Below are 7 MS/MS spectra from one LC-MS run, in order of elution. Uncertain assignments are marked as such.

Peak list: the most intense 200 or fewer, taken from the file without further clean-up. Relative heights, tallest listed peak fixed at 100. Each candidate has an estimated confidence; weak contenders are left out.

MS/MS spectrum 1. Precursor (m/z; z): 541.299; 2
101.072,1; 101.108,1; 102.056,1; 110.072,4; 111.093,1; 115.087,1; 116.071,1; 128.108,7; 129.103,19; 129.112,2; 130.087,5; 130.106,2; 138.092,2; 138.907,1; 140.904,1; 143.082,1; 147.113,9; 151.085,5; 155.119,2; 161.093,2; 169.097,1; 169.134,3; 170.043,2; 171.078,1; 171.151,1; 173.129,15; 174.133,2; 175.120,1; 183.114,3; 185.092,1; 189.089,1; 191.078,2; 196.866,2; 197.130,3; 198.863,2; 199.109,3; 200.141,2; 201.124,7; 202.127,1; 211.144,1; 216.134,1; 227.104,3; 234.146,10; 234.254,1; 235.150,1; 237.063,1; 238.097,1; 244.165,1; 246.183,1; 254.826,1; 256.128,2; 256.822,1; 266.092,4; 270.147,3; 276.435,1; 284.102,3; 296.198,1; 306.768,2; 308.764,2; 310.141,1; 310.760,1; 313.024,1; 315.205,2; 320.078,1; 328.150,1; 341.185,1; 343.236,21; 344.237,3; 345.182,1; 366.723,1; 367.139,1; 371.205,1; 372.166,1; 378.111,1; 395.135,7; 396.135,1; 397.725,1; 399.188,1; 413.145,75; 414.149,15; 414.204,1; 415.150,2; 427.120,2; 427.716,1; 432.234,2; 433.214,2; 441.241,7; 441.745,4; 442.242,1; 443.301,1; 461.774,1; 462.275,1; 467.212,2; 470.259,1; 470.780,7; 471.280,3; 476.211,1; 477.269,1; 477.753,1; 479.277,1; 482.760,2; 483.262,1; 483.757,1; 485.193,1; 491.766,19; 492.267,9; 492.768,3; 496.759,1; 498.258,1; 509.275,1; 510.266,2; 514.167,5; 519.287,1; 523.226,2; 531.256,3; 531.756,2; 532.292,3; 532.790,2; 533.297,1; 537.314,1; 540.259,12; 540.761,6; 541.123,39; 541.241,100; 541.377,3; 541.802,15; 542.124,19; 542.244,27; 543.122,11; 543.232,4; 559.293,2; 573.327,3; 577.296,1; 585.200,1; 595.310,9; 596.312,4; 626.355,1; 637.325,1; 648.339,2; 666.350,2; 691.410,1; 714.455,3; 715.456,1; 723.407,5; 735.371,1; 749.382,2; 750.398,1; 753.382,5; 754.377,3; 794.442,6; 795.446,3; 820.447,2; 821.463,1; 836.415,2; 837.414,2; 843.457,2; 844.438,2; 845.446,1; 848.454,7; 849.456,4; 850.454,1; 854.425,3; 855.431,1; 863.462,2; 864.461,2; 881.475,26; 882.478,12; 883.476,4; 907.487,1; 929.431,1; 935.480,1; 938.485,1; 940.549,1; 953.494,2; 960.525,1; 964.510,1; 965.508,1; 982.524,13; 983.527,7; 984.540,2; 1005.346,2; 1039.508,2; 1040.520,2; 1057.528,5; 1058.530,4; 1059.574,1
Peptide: VTSAKPLESK + a sodium ion in place of a proton (+21.982 Da) (site open)
Posterior probability: 0.90
Protein match: ATP synthase subunit 5, mitochondrial (ATP5, Q5A7P7)
Location: 133-142
Species: Candida albicans
Observed mass: 1080.583 Da
Peak assignments: 101.108 is K immonium, 129.103 is y1-H2O, 130.087 is y1-NH3, 130.106 is y1-H2O 13C, 147.113 is y1, 173.129 is a2, 174.133 is a2 13C, 183.114 is b2-H2O, 201.124 is b2, 202.127 is b2 13C, 216.134 is y2-H2O, 234.146 is y2, 235.150 is y2 13C, 270.147 is b3-H2O, 341.185 is b4-H2O, 397.725 is y7²⁺, 432.234 is y8-H2O²⁺, 441.241 is y8²⁺, 441.745 is y8²⁺ 13C, 470.259 is b5-NH3, 482.760 is y9-H2O²⁺, 483.262 is y9-H2O²⁺ 13C, 491.766 is y9²⁺, 492.267 is y9²⁺ 13C, 492.768 is y9²⁺ 13C2, 498.258 is y4, 532.292 is precursor-H2O²⁺, 532.790 is precursor-H2O²⁺ 13C, 533.297 is precursor-H2O²⁺ 13C2, 577.296 is y5-H2O, 595.310 is y5, 596.312 is y5 13C, 723.407 is y6, 794.442 is y7, 795.446 is y7 13C, 848.454 is b8, 849.456 is b8 13C, 850.454 is b8 13C2, 863.462 is y8-H2O, 864.461 is y8-H2O 13C, 881.475 is y8, 882.478 is y8 13C, 883.476 is y8 13C2, 907.487 is a9, 935.480 is b9, 964.510 is y9-H2O, 965.508 is y9-H2O 13C, 982.524 is y9, 983.527 is y9 13C

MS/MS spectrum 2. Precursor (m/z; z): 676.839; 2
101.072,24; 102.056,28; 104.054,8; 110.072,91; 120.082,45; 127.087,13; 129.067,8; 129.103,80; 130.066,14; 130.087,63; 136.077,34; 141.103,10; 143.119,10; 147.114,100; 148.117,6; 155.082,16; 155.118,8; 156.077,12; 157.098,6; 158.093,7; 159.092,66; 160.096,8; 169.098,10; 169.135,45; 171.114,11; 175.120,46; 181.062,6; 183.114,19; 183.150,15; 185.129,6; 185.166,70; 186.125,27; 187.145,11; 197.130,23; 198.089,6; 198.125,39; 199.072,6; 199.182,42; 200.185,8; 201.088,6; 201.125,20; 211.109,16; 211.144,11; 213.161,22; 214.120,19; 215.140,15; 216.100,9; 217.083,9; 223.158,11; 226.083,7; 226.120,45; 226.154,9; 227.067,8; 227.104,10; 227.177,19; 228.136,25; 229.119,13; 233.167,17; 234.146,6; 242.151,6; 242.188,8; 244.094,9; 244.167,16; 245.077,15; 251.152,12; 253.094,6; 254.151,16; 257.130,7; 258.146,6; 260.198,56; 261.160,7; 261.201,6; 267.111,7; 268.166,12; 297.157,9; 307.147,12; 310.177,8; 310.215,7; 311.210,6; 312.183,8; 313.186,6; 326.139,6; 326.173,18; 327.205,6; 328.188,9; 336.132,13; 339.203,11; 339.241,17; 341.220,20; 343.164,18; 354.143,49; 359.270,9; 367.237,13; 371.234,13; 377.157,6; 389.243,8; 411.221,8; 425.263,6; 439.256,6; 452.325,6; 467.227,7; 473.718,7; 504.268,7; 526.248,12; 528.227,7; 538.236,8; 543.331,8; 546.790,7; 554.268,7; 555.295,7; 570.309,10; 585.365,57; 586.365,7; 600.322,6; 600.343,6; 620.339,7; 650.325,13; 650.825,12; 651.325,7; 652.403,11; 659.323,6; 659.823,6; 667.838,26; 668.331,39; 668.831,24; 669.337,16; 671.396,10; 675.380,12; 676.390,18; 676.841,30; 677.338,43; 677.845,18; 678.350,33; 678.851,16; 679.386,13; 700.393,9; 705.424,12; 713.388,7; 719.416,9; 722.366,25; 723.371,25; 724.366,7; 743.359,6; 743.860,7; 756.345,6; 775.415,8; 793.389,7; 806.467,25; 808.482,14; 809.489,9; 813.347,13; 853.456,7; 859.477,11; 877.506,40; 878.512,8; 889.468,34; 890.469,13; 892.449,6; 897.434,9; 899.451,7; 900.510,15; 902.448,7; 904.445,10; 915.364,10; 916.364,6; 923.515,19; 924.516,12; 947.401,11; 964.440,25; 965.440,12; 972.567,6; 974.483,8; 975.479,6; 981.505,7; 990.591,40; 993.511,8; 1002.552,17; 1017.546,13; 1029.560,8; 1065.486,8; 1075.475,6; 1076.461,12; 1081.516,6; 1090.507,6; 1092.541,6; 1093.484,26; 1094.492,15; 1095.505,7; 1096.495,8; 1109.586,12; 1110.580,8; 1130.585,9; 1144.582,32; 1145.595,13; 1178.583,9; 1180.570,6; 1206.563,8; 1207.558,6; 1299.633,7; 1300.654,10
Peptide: QDQQTLIDELK plus a sodium ion in place of a proton (+21.982 Da), site not determined
Posterior probability: 0.90
Protein match: Cytochrome c oxidase subunit Va (COX5, Q5APK5)
Location: 58-68
Species: Candida albicans
Observed mass: 1351.663 Da
Peak assignments: 101.072 is a1, 102.056 is E immonium, 129.103 is y1-H2O, 130.087 is y1-NH3, 147.114 is y1, 148.117 is y1 13C, 216.100 is a2, 226.083 is b2-H2O, 227.067 is b2-NH3, 242.188 is y2-H2O, 244.094 is b2, 260.198 is y2, 261.201 is y2 13C, 354.143 is b3-H2O, 371.234 is y3-H2O, 389.243 is y3, 526.248 is y4, 546.790 is y9-NH3²⁺, 555.295 is y9²⁺, 667.838 is precursor-H2O²⁺, 668.331 is precursor-NH3²⁺, 668.831 is precursor-NH3²⁺ 13C, 669.337 is precursor-NH3²⁺ 13C2, 676.841 is precursor²⁺, 677.338 is precursor²⁺ 13C, 677.845 is precursor²⁺ 13C2, 964.440 is b8, 965.440 is b8 13C, 1065.486 is a9, 1075.475 is b9-H2O, 1076.461 is b9-NH3, 1093.484 is b9, 1094.492 is b9 13C, 1095.505 is b9 13C2, 1109.586 is y9, 1110.580 is y9 13C, 1206.563 is b10, 1207.558 is b10 13C

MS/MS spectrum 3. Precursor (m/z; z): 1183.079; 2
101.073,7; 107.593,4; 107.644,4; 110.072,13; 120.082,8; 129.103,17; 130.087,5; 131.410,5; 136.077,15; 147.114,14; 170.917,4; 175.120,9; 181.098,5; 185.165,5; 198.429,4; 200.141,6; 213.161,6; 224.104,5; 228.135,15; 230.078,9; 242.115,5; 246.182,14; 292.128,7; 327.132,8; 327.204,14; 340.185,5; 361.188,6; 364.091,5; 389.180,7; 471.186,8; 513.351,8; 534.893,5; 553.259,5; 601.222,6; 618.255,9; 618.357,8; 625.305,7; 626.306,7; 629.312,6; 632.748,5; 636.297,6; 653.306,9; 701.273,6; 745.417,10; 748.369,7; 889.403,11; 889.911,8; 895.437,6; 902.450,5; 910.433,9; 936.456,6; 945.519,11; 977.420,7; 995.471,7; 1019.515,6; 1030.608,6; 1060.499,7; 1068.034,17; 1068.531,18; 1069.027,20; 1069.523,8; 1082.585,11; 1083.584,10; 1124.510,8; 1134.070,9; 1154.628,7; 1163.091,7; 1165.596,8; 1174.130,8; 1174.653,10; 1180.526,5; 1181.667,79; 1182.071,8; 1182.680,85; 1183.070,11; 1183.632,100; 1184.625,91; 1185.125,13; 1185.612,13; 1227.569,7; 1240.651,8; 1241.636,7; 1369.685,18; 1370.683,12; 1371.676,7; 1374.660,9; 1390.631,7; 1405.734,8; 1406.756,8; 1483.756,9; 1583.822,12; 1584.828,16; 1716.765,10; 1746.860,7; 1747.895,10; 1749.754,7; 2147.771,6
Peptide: NDPSGFYTIESAHTVEEQIVK selected as M+1
Posterior probability: 0.99
Protein match: Heat shock protein homolog SSE1 (MSI3, Q96VB9)
Location: 485-505
Species: Candida albicans
Observed mass: 2364.143 Da (M+1 peak)
Order taken from the database: N1-D2, S4-G5, T8-I9, S11-A12, T14-V15, E16-I19
Peak assignments: 101.073 is Q immonium, 110.072 is H immonium, 120.082 is F immonium, 129.103 is y1-H2O, 130.087 is y1-NH3, 136.077 is Y immonium, 147.114 is y1, 224.104 is internal PSG-H2O, 230.078 is b2, 242.115 is internal PSG, 246.182 is y2, 292.128 is internal SGF, 327.132 is b3, 389.180 is internal PSGF, 471.186 is b5, 601.222 is b6-NH3, 618.255 is b6, 745.417 is y6, 945.519 is y8, 977.420 is b9-H2O, 1019.515 is y18²⁺, 1068.034 is y19²⁺, 1068.531 is y19²⁺ 13C, 1069.027 is y19²⁺ 13C2, 1069.523 is y19²⁺ 13C3, 1082.585 is y9, 1083.584 is y9 13C, 1124.510 is b10, 1240.651 is y11, 1369.685 is y12, 1370.683 is y12 13C, 1371.676 is y12 13C2, 1583.822 is y14, 1584.828 is y14 13C, 1746.860 is y15

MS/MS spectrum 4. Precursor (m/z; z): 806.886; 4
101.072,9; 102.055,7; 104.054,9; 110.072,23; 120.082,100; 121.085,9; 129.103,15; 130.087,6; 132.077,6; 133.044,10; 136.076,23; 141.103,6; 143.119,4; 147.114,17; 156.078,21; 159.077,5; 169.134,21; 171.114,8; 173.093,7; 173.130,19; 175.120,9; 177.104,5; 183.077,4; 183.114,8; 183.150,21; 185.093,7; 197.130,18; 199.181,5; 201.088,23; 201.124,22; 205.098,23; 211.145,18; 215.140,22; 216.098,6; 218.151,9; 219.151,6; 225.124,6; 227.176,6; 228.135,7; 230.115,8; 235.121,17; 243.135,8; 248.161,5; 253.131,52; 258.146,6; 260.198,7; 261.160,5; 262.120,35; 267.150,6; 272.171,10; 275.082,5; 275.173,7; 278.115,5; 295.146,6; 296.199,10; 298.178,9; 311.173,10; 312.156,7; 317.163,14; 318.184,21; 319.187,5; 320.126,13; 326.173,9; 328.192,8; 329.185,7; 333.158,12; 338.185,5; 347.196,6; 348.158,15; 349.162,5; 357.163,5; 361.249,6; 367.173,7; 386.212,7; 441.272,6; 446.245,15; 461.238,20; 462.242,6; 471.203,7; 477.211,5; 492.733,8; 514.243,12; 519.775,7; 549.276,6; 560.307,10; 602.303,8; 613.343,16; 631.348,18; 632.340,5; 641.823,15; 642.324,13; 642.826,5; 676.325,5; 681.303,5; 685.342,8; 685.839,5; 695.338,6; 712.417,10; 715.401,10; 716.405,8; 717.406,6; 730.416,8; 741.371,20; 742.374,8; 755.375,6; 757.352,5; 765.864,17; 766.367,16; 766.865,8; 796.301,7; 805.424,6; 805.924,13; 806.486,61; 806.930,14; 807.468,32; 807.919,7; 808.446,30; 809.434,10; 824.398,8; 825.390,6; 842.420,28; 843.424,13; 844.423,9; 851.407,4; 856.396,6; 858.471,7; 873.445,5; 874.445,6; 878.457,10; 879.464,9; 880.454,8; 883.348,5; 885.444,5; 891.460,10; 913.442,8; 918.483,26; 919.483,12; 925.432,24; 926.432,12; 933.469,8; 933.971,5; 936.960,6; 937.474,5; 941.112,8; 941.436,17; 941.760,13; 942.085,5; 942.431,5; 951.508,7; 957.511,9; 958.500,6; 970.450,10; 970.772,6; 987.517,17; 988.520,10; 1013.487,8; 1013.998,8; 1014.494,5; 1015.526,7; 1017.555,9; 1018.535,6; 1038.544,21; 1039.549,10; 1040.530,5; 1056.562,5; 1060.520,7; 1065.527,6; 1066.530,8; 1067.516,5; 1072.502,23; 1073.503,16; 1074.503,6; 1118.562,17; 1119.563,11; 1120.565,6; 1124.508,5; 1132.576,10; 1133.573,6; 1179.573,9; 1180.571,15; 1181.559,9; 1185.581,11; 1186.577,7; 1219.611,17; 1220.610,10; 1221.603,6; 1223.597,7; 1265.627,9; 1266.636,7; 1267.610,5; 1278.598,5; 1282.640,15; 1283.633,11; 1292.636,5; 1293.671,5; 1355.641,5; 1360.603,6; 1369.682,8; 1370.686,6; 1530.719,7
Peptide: LSLSPGC[Carbamidomethyl]HTQDPLDVQLDDDHYIGC[Carbamidomethyl]IPR selected as M+3
Posterior probability: 0.90
Protein match: Inositol hexakisphosphate and diphosphoinositol-pentakisphosphate kinase (VIP1, A0A1D8PMU9)
Location: 667-694
Species: Candida albicans
Observed mass: 3223.515 Da (M+3 peak)
Order taken from the database: L1-S2, L3-S4, P5-H8, T9-D11, P12-L17, G24-I26
Peak assignments: 101.072 is Q immonium, 110.072 is H immonium, 133.044 is C(cam) immonium, 136.076 is Y immonium, 173.130 is a2, 175.120 is y1, 183.114 is b2-H2O, 201.124 is b2, 272.171 is y2, 296.199 is b3-H2O, 602.303 is y5, 695.338 is b13-NH3²⁺, 715.401 is y6, 716.405 is y6 13C, 717.406 is y6 13C2, 878.457 is y7, 879.464 is y7 13C, 941.112 is y24³⁺, 1013.487 is y17²⁺, 1015.526 is y8, 1074.503 is precursor³⁺, 1185.581 is y20²⁺, 1360.603 is y11

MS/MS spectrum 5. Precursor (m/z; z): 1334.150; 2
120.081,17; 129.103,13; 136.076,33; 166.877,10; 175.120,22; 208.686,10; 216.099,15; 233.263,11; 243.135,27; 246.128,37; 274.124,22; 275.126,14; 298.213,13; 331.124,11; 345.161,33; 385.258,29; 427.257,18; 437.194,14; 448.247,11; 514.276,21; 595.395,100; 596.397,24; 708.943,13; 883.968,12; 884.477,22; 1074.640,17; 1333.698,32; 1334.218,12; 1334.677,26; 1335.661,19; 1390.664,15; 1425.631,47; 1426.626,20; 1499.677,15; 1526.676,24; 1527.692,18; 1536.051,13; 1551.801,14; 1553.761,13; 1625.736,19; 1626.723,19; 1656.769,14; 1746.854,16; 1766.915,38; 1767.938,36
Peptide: C[Carbamidomethyl]IAYSNDQYQSDFGPLPDPIPLR selected as M+1
Posterior probability: 0.85
Other candidates: something else (0.15)
Protein match: Pumilio-family RNA binding repeat protein (FOB64_006678, A0A8H6F1L0)
Location: 389-411
Species: Candida albicans
Observed mass: 2666.285 Da (M+1 peak)
Order taken from the database: C1-I2, Y4-F13, G14-D18, P19-I20, P21-L22
Peak assignments: 120.081 is F immonium, 136.076 is Y immonium, 175.120 is y1, 216.099 is internal QS, 246.128 is a2, 274.124 is b2, 331.124 is internal QSD, 345.161 is b3, 385.258 is y3, 595.395 is y5, 596.397 is y5 13C, 1074.640 is y10

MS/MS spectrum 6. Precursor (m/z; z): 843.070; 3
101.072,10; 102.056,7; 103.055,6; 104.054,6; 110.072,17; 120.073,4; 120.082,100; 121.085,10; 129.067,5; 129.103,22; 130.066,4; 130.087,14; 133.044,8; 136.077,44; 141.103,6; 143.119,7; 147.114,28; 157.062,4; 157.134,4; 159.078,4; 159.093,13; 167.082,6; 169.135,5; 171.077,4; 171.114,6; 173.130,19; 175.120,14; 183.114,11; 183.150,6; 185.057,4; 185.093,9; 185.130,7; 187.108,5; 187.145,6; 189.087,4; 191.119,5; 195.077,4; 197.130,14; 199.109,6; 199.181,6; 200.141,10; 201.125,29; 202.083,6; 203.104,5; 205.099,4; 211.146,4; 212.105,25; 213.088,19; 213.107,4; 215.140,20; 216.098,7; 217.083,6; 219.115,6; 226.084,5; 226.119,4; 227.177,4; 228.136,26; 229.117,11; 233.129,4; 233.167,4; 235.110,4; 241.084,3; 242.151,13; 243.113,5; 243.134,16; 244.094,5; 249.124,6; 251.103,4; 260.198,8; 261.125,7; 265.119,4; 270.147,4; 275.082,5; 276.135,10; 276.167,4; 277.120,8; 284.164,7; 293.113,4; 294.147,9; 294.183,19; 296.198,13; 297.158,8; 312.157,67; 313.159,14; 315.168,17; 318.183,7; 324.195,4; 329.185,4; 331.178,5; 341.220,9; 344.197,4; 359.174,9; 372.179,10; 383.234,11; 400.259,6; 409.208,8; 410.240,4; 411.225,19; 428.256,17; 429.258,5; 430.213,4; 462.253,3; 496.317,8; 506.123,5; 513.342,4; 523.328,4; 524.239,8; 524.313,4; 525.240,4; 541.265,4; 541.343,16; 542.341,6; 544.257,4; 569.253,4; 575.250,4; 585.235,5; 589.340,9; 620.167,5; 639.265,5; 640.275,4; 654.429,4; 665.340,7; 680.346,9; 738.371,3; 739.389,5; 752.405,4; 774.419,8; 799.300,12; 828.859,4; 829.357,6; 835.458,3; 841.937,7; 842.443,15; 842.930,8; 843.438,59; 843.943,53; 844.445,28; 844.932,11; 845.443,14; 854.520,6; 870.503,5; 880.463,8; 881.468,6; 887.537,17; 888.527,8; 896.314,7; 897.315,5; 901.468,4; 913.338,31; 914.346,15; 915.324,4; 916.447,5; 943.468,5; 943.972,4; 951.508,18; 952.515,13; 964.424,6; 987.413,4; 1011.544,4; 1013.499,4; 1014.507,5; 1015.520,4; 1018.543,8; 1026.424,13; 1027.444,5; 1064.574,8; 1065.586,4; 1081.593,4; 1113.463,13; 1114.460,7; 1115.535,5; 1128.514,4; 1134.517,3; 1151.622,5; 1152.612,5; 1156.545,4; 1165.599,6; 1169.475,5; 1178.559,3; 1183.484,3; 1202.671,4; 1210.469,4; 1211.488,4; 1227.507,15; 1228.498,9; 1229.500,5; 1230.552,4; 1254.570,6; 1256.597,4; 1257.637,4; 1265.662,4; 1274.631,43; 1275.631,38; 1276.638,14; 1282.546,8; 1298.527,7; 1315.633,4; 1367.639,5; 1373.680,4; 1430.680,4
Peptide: ISLNIIDTPNFANSINC[Carbamidomethyl]DDDFK selected as M+1
Posterior probability: 0.90
Other candidates: ISLNIIDTPN[Deamidated]FANSINC[Carbamidomethyl]DDDFK (0.10)
The extra dalton could be deamidation or an isotope peak.
Protein match: Septin CDC11 (CDC11, G1UB61)
Location: 83-104
Species: Candida albicans
Observed mass: 2526.188 Da (M+1 peak)
Order taken from the database: I1-S2, L3-N4, D7-T8, P9-N10
Peak assignments for the leading candidate: 120.082 is F immonium, 121.085 is F immonium 13C, 129.103 is y1-H2O, 130.087 is y1-NH3, 133.044 is C(cam) immonium, 147.114 is y1, 173.130 is a2, 183.114 is b2-H2O, 201.125 is b2, 294.183 is y2, 296.198 is b3-H2O, 297.158 is internal SLN-H2O, 315.168 is internal SLN, 341.220 is internal LNI, 359.174 is internal PNF, 400.259 is a4, 409.208 is y3, 410.240 is b4-H2O, 411.225 is b4-NH3, 428.256 is b4, 429.258 is b4 13C, 430.213 is internal PNFA, 506.123 is internal C[Carbamidomethyl]DDD, 513.342 is a5, 523.328 is b5-H2O, 524.239 is y4, 524.313 is b5-NH3, 525.240 is y4 13C, 541.343 is b5, 544.257 is internal PNFAN, 639.265 is y5, 654.429 is b6, 799.300 is y6, 828.859 is y14²⁺, 829.357 is y14²⁺ 13C, 870.503 is b8, 896.314 is y7-NH3, 897.315 is y7-NH3 13C, 913.338 is y7, 914.346 is y7 13C, 1026.424 is y8, 1064.574 is b10-NH3, 1065.586 is b10-NH3 13C, 1081.593 is b10, 1113.463 is y9, 1114.460 is y9 13C, 1210.469 is y10-NH3, 1227.507 is y10, 1298.527 is y11

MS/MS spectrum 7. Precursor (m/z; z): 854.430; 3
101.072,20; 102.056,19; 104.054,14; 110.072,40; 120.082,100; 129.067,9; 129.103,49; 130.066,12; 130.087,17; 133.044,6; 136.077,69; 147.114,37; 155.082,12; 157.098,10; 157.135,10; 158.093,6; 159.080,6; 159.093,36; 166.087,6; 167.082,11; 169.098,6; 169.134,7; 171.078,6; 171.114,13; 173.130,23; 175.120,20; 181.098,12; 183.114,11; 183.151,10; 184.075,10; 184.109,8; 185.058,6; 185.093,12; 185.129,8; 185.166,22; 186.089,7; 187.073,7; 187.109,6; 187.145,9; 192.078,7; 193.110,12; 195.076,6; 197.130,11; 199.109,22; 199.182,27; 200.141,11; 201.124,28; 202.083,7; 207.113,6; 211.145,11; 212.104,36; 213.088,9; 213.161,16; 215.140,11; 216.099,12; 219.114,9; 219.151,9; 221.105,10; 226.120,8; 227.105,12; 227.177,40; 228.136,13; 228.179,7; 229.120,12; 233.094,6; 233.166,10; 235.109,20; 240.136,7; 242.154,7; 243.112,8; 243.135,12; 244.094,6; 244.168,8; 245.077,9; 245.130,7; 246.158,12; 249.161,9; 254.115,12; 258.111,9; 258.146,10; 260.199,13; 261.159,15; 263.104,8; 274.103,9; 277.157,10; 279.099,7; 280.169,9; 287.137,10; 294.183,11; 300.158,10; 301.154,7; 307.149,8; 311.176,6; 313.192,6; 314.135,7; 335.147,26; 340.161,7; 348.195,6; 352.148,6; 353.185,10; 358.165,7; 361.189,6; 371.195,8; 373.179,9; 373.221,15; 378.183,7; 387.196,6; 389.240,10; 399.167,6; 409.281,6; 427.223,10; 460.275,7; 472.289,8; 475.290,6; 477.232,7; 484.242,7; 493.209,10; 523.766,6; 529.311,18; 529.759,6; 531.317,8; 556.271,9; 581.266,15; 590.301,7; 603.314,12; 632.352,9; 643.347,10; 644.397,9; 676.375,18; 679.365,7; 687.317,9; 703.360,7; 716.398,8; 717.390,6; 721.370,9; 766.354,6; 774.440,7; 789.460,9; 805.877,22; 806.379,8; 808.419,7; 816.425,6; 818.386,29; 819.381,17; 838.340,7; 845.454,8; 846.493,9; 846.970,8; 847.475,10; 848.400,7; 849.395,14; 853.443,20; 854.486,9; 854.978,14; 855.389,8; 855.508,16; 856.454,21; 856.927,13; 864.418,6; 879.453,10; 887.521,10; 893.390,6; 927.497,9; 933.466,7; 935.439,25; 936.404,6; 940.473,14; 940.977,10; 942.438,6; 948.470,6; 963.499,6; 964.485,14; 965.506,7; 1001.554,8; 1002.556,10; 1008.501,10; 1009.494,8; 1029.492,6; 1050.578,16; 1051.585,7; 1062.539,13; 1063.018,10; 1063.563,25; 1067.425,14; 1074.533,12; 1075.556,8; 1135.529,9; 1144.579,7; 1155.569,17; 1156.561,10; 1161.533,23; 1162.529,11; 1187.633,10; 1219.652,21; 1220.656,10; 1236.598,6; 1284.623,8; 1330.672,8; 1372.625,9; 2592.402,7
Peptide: ILLSVMSMLAEPNPESGANIDAC[Carbamidomethyl]K selected as M+1
Posterior probability: 0.45
Other candidates: something else (0.55)
Observed mass: 2560.268 Da (M+1 peak)
Peak assignments: 102.056 is E immonium, 104.054 is M immonium, 129.103 is y1-H2O, 130.087 is y1-NH3, 133.044 is C(cam) immonium, 147.114 is y1, 199.182 is a2, 227.177 is b2, 228.179 is b2 13C, 307.149 is y2, 378.183 is y3, 409.281 is b4-H2O, 493.209 is y4, 581.266 is y11²⁺, 848.400 is y8, 935.439 is y9, 1161.533 is y11, 1162.529 is y11 13C, 1372.625 is y13

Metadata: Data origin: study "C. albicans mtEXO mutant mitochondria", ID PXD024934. The material is from Candida albicans. The sample: material: isolated mitochondria; extract: FASP trypsin digest. Digestion protease: trypsin. Precursors were fragmented using HCD; instrument: LTQ Orbitrap Elite.